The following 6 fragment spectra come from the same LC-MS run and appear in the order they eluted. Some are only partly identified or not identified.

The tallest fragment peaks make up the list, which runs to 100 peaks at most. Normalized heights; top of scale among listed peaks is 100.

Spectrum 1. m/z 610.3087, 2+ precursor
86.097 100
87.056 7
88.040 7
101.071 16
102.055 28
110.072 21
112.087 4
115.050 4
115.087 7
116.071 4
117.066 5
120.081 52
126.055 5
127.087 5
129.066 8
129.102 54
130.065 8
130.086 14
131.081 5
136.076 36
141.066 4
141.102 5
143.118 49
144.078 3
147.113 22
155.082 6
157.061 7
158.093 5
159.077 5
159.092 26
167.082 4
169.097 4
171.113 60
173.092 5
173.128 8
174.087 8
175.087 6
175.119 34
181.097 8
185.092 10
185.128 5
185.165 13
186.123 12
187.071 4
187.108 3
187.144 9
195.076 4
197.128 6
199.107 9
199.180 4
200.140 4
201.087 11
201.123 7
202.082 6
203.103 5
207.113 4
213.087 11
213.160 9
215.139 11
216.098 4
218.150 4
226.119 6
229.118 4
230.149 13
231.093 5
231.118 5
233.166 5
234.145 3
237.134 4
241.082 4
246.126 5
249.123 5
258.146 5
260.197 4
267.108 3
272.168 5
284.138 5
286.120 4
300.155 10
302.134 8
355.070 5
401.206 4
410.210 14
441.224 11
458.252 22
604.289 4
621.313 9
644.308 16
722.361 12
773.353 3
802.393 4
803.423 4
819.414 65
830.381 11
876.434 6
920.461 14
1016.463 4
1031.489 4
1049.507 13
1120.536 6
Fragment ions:
175.119: y(1)
458.252: y(3)
621.313: y(4)
722.361: y(5)
819.414: y(6)
410.210: y(6)(2+)
920.461: y(7)
1049.507: y(8)
1120.536: y(9)
171.113: b(2)
300.155: b(3)
401.206: b(4)
158.093: y(1)-NH3
441.224: y(3)-NH3
604.289: y(4)-NH3
802.393: y(6)-NH3
1031.489: y(8)-H2O
143.118: a(2)
302.134: int. AET
102.055: E immonium
112.087: R-NH3 immonium
136.076: Y immonium
159.092: W immonium
Candidates, best first: {"VAETPTYPWR": 0.99}
Modifications: none; Precursor mass error: -0.4 ppm; Backbone bonds with an ion: 8 of 9; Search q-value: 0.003; Residues the ladder does not order: P8-W9

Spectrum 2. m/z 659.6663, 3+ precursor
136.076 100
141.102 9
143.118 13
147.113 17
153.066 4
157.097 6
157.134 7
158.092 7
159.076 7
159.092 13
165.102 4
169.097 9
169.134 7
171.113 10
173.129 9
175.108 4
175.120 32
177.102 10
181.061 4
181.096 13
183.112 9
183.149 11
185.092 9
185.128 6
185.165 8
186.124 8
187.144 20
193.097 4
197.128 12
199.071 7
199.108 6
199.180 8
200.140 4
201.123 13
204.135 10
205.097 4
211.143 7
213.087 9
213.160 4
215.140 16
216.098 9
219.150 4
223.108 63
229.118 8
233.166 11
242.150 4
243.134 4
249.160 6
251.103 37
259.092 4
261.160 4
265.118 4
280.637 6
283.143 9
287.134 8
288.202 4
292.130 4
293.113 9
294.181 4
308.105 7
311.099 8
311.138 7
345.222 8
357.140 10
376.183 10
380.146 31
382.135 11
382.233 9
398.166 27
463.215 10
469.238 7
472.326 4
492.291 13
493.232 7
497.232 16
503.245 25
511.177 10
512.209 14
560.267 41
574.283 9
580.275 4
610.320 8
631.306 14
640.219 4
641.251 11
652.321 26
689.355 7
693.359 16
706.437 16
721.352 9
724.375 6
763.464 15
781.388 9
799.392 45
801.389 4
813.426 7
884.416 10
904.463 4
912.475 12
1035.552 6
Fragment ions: nothing assigned
Candidates, best first: no peptide assigned

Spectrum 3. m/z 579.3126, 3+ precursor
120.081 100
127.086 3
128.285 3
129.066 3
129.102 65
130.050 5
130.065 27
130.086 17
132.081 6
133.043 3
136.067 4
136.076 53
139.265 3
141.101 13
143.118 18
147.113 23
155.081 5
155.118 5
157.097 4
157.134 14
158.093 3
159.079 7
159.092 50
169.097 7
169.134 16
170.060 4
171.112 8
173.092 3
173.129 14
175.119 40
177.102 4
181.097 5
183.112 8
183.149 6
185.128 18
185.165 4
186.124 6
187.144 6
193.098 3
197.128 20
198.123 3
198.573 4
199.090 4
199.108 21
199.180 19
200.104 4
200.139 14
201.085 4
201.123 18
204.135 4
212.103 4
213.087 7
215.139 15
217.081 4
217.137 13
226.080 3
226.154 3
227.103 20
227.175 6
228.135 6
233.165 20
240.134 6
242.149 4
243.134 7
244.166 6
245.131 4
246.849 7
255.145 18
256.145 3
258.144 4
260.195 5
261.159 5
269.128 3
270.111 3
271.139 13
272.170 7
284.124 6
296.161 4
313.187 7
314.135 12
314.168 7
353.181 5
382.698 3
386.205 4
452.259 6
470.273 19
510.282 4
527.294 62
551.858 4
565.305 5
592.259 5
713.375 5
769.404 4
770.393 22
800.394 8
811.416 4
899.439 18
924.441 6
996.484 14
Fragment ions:
175.119: y(1)
272.170: y(2)
470.273: y(4)
527.294: y(5)
713.375: y(6)
770.393: y(7)
899.439: y(8)
996.484: y(9)
811.416: y(15)(2+)
227.175: b(2)
158.093: y(1)-NH3
255.145: y(2)-NH3
452.259: y(4)-H2O
199.180: a(2)
284.124: int. PEG
296.161: int. PTP
313.187: int. LQA
314.168: int. ALE
353.181: int. GPTP
159.092: W immonium
Candidates, best first: {"LLQALEAPEGWGPTPR isolated at M+1": 0.99}
Modifications: none; Backbone bonds with an ion: 10 of 15; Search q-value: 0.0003; Residues the ladder does not order: Q3-A7, P13-T14

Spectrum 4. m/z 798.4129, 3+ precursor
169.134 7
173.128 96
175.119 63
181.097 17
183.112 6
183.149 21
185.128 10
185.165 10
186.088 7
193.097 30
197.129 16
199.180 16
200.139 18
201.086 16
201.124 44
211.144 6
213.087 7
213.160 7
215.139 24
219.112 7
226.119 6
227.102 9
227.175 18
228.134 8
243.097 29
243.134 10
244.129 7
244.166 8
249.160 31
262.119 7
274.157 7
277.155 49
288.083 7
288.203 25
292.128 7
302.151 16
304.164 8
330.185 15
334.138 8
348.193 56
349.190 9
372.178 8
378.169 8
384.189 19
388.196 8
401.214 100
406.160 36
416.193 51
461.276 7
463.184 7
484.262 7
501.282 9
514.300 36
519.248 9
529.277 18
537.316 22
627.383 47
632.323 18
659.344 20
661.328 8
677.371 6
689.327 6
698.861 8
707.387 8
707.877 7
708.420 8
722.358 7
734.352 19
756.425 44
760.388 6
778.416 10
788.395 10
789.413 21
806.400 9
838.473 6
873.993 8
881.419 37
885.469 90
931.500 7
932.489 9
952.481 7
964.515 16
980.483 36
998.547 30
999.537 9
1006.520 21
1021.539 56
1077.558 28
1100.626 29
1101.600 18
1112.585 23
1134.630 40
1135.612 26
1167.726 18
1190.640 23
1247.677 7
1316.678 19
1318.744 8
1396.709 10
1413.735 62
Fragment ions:
175.119: y(1)
304.164: y(2)
401.214: y(3)
514.300: y(4)
627.383: y(5)
756.425: y(6)
885.469: y(7)
998.547: y(8)
1112.585: y(9)
1316.678: y(11)
1413.735: y(12)
349.190: b(2)
734.352: b(6)
881.419: b(7)
980.483: b(8)
384.189: y(3)-NH3
1396.709: y(12)-NH3
698.861: y(12)-NH3(2+)
388.196: b(3)-H2O
689.327: b(12)-H2O(2+)
193.097: a(1)
302.151: int. PGF
372.178: int. IEE
416.193: int. PGFN
529.277: int. PGFNI
Candidates, best first: {"(cam)-YKGQEAFVPGFNIEELLPER": 0.55, "YK(cam)GQEAFVPGFNIEELLPER": 0.15, "anything else": 0.30}
The site of the modification is ambiguous.

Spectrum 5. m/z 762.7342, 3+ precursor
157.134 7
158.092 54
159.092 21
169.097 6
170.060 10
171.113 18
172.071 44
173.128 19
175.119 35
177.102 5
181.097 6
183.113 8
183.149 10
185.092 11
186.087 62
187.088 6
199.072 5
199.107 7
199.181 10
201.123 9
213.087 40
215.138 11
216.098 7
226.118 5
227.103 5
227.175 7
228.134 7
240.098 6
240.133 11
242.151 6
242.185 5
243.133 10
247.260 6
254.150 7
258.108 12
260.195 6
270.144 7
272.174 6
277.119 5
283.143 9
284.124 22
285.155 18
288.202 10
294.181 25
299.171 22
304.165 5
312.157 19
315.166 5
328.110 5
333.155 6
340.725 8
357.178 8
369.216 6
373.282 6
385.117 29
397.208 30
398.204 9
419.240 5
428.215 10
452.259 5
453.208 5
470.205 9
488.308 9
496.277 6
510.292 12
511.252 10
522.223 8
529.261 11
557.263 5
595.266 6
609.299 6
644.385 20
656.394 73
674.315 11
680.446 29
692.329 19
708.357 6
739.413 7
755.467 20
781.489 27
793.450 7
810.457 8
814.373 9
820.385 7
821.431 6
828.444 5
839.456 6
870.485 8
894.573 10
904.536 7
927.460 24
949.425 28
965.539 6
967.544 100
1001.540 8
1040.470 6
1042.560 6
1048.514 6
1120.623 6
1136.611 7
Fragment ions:
260.195: y(2)
373.282: y(3)
488.308: y(4)
656.394: y(6)
755.467: y(7)
870.485: y(8)
967.544: y(9)
186.087: b(2)
299.171: b(3)
428.215: b(4)
529.261: b(5)
692.329: b(6)
820.385: b(7)
949.425: b(8)
242.185: y(2)-H2O
511.252: b(5)-H2O
674.315: b(6)-H2O
158.092: a(2)
284.124: int. PAD
312.157: int. PDV
357.178: int. QEV
369.216: int. ASLP
397.208: int. PADL
510.292: int. PADLL
522.223: int. ETYQ
Candidates, best first: {"(cam)-GAIETYQEVASLPDVPADLLK": 0.75, "anything else": 0.25}

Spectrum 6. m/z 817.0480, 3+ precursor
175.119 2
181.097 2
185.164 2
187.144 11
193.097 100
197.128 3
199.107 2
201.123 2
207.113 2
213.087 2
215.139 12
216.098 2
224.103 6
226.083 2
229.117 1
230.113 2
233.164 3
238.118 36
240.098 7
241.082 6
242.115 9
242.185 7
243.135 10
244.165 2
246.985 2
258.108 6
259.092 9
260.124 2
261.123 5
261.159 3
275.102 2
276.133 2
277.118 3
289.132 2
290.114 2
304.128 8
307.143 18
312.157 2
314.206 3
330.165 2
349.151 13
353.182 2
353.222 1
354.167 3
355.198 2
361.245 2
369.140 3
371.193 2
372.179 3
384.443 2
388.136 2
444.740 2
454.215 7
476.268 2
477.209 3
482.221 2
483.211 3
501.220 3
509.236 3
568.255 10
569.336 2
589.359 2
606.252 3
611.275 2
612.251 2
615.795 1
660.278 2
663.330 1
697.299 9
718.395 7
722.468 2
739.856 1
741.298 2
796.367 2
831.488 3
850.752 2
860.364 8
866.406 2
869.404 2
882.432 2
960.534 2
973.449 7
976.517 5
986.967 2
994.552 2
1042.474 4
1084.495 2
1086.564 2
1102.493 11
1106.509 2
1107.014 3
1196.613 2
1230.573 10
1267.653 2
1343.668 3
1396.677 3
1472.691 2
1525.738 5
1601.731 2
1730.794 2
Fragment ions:
307.143: y(2)
454.215: y(3)
568.255: y(4)
697.299: y(5)
860.364: y(6)
973.449: y(7)
1102.493: y(8)
1230.573: y(9)
615.795: y(9)(2+)
1343.668: y(10)
1472.691: y(11)
1601.731: y(12)
1730.794: y(13)
986.967: y(15)(2+)
349.151: b(2)
477.209: b(3)
606.252: b(4)
289.132: y(2)-H2O
290.114: y(2)-NH3
663.330: y(10)-H2O(2+)
1042.474: y(16)-NH3(2+)
1106.509: y(17)-NH3(2+)
193.097: a(1)
215.139: int. EL-CO
230.113: int. QE-CO
240.098: int. QE-H2O
241.082: int. EE-H2O
242.185: int. IK
243.135: int. EL
258.108: int. QE
259.092: int. EE
353.182: int. QEL-H2O
354.167: int. ELE-H2O
371.193: int. QEL
372.179: int. ELE
388.136: int. EEE
501.220: int. ELEE
1107.014: y(17)-NH3(2+) isotope
Candidates, best first: {"(cam)-YQQELEEEIKELYENFC(cam)K": 0.70, "anything else": 0.30}

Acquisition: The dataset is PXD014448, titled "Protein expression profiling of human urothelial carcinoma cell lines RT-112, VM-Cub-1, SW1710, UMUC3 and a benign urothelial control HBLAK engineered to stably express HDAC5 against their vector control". Sample species: Homo sapiens. The sample: strain: HBLAK; material: cultured cells; genotype: empty vector control; health: benign urothelial; medium: CnT-Prime epithelial culture medium. Enzyme: trypsin. The fragmentation method was HCD, and the measurements were made on Q Exactive.